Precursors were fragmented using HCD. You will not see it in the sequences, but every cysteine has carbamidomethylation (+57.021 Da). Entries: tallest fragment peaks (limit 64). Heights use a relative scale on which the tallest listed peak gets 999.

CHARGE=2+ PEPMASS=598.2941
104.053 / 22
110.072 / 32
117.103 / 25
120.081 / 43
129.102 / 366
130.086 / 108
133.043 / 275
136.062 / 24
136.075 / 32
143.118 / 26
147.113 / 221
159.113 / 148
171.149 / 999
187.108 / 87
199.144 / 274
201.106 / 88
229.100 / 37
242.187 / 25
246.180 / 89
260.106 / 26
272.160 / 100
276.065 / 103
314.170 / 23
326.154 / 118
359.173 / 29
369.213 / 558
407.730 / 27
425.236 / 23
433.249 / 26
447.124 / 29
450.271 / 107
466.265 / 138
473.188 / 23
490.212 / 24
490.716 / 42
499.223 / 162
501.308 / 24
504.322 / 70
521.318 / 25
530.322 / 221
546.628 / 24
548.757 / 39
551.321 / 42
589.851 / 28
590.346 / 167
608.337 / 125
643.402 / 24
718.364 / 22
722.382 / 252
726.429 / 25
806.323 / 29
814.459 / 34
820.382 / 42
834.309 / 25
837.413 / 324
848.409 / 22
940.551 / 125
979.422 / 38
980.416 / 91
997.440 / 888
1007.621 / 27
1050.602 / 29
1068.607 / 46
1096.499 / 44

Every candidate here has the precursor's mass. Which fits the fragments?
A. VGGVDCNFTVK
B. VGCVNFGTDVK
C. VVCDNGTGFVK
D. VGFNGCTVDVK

It's C: VVCDNGTGFVK. Matches (b and y ions) = 5 for A, 4 for B, 13 for C and 4 for D.

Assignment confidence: 99%
Matched peaks: imm. F = 120.081, y1-18 = 129.102, y1-17 = 130.086, imm. C(cam) = 133.043, y1 = 147.113, a2 = 171.149, b2 = 199.144, y2 = 246.180, internal-VC = 260.106, internal-CD = 276.065, b3 = 359.173, y4-17 = 433.249, y4 = 450.271, y9-18(2+) = 490.212, y9-17(2+) = 490.716, y9(2+) = 499.223, y10(2+) = 548.757, y5 = 551.321, y6 = 608.337, y7 = 722.382, y8-17 = 820.382, y8 = 837.413, y9-18 = 979.422, y9-17 = 980.416, y9 = 997.440, y10 = 1096.499